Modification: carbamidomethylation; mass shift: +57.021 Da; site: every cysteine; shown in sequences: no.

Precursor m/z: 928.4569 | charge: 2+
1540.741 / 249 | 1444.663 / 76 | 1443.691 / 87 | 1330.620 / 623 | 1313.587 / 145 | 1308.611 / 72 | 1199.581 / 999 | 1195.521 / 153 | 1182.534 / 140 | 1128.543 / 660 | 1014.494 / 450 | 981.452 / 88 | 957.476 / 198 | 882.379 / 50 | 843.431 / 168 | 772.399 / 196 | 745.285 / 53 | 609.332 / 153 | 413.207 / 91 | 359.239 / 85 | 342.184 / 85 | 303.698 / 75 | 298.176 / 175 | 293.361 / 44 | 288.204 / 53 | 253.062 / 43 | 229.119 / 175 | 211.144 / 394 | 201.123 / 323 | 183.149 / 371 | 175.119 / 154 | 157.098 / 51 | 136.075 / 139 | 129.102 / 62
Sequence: DISPLMANGNAYSYAIR
Confidence: confident
Modified residues: none
Elemental formula: C81H126N22O26S
Matched intensity: 89%
Backbone bonds with an ion: 14 of 16
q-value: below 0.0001
Protein: Adenine phosphoribosyltransferase (apt, Q8DT95)
Protein positions: 22-38
Taxon: Streptococcus mutans
Interpreted peaks:
y1: 175.12
y2: 288.20
y3: 359.24
y5: 609.33
y6: 772.40
y7: 843.43
y8: 957.48
y9: 1014.49
y10: 1128.54
y11: 1199.58
y12: 1330.62
y13: 1443.69
y14: 1540.74
b2: 229.12
b4: 413.21
y11-NH3: 1182.53
y12-NH3: 1313.59
a2: 201.12
internal PL-CO: 183.15
internal PL: 211.14
internal ISP: 298.18
internal PLM: 342.18
Imm-Y: 136.08

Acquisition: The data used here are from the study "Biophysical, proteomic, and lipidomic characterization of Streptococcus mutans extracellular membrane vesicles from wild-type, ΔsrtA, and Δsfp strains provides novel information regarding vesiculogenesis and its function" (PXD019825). This one is from Streptococcus mutans serotype C. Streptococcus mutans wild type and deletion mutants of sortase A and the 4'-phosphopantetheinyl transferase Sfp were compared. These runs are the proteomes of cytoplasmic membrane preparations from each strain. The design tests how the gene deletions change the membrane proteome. Protease: trypsin. The spectra were recorded on Q Exactive HF.